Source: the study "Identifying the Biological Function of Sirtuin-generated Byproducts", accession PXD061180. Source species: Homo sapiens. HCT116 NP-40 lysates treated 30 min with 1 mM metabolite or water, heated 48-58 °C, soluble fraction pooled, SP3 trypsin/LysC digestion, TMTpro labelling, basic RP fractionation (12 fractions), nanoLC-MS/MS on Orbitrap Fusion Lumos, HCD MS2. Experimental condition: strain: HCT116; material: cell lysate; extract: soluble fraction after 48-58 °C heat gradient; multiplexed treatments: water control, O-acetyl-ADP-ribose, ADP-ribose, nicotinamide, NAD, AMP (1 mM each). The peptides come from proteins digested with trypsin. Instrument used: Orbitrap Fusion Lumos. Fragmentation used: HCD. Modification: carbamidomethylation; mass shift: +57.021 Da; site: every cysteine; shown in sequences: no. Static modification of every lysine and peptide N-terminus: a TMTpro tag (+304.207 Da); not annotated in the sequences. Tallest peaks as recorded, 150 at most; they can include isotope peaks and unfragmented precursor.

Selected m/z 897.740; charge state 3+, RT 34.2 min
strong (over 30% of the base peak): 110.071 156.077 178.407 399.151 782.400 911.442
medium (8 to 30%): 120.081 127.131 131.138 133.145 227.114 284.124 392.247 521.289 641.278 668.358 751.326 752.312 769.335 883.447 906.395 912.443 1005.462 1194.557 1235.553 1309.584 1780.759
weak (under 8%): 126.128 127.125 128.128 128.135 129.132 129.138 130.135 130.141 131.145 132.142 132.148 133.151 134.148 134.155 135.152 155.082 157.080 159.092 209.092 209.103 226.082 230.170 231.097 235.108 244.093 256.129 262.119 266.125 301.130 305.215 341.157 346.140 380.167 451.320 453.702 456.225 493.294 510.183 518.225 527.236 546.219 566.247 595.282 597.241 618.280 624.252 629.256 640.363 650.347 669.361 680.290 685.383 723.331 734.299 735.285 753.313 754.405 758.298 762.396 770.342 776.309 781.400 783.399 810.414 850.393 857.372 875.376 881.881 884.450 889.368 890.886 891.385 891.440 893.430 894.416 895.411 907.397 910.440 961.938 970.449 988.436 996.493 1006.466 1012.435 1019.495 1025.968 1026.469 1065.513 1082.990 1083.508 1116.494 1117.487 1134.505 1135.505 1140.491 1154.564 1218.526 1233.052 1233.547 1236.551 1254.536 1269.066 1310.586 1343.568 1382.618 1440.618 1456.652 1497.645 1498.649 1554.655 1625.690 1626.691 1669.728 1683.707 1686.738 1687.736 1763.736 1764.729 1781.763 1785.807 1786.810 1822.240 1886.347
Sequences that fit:
1) SEFNEPGEDFTEVHQNWNAH - confident
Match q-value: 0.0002 | Taxon: Homo sapiens | Termini: one end was not made by the enzyme | Residues the ladder does not order: none
Labelled peaks: immonium H at 110.07, immonium F at 120.08, tag reporter at 126.13, tag reporter at 127.13, tag reporter at 127.13, tag reporter at 128.13, tag reporter at 128.14, tag reporter at 129.13, tag reporter at 129.14, tag reporter at 130.14, tag reporter at 130.14, tag reporter at 131.14, tag reporter at 131.15, tag reporter at 132.14, tag reporter at 132.15, tag reporter at 133.15, tag reporter at 133.15, tag reporter at 134.15, tag reporter at 134.16, tag reporter at 135.15, internal PG at 155.08, y1 at 156.08, y1+i at 157.08, immonium W at 159.09, y2-H2O at 209.10, internal NE-H2O at 226.08, y2 at 227.11, internal TE at 231.10, internal NE at 244.09, internal FN at 262.12, internal HQ at 266.13, internal EPG at 284.12, internal NW at 301.13, intact tag at 305.22, y3 at 341.16, internal HQN at 380.17, b1 at 392.25, internal PGED at 399.15, y7²⁺ at 453.70, a2 at 493.29, b2 at 521.29, y4 at 527.24, internal PGEDF at 546.22, internal HQNW at 566.25, y10²⁺ at 618.28, y5-NH3 at 624.25, a3 at 640.36, y5 at 641.28, b3-H2O at 650.35, b3 at 668.36, b3+i at 669.36, y6-NH3 at 752.31, y6-NH3+i at 753.31, a4 at 754.41, y6 at 769.34, y6+i at 770.34, b4 at 782.40, b4+i at 783.40, y15-H2O²⁺ at 881.88, a5 at 883.45, a5+i at 884.45, y7-NH3 at 889.37, y15²⁺ at 890.89, y15²⁺+i at 891.39, b5-H2O at 893.43, b5-NH3 at 894.42, y7 at 906.40, y7+i at 907.40, b5 at 911.44, b5+i at 912.44, b14²⁺ at 961.94, y8-NH3 at 988.44, y8 at 1005.46, y8+i at 1006.47, y17²⁺ at 1012.44, b15²⁺ at 1025.97, b15²⁺+i at 1026.47, b7 at 1065.51, b16²⁺ at 1082.99, y9-H2O at 1116.49, y9-NH3 at 1117.49, y9 at 1134.51, y9+i at 1135.51, b8 at 1194.56, y10-NH3 at 1218.53, b18²⁺ at 1233.05, b18²⁺+i at 1233.55, y10 at 1235.55, y10+i at 1236.55, b9 at 1309.58, b9+i at 1310.59, y11 at 1382.62, b10 at 1456.65, y12 at 1497.65, y12+i at 1498.65, y13 at 1626.69, b12-NH3 at 1669.73, y14 at 1683.71, b12 at 1686.74, b12+i at 1687.74, y15-NH3 at 1763.74, y15-NH3+i at 1764.73, y15 at 1780.76, y15+i at 1781.76, b13 at 1785.81, b13+i at 1786.81